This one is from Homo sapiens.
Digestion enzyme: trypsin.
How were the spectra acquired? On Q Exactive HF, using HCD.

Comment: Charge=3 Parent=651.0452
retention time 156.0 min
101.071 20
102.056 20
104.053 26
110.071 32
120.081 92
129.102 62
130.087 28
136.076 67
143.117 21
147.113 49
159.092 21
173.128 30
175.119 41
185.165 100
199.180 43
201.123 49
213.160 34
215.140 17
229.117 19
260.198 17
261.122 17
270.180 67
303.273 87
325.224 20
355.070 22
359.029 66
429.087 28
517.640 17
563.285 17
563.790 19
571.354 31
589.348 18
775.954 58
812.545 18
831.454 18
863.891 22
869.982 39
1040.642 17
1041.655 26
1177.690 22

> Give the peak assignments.
102.06 = imm(E), 104.05 = imm(M), 110.07 = imm(H), 136.08 = imm(Y), 173.13 = int IS-CO, 175.12 = y1, 185.17 = a2, 201.12 = int IS, 213.16 = b2, 229.12 = int EV, 261.12 = int PY, 270.18 = b3, 325.22 = int KPV, 571.35 = y5, 589.35 = y10^2+, 775.95 = y13^2+, 812.55 = y7, 869.98 = y15^2+, 1040.64 = y9, 1177.69 = y10

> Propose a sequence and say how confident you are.
* LVGMPYLHEVLKPVISR	99%